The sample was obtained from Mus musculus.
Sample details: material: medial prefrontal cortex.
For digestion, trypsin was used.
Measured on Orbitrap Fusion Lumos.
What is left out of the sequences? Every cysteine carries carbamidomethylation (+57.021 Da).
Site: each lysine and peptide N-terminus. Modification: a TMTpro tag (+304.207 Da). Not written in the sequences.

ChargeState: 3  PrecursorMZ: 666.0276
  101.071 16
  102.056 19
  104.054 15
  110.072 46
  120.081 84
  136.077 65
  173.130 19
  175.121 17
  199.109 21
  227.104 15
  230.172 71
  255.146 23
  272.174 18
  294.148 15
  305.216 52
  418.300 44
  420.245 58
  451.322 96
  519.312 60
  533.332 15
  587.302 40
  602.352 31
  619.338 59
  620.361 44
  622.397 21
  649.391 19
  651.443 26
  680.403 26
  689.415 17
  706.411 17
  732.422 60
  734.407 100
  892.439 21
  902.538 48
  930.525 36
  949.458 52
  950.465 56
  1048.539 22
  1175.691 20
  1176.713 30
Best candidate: DVTNLTVGGFTPMSPR, high, 99%
Mods: only the fixed ones
Precursor error: +9.5 ppm
Share of listed intensity explained: 52%
Bond coverage: 10 of 15
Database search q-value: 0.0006
Taxon: Mus musculus
Interpreted peaks:
immonium M	104.054
immonium F	120.081
y(1)	175.121
internal TP	199.109
y(2)-NH3	255.146
y(2)	272.174
y(5)++	294.148
cleaved tag	305.216
b(1)	420.245
b(2)	519.312
y(5)	587.302
b(3)-H2O	602.352
b(3)	620.361
a(4)	706.411
b(4)	734.407
y(8)	892.439
b(6)-H2O	930.525
y(9)	949.458
y(9) M+1	950.465
y(10)	1048.539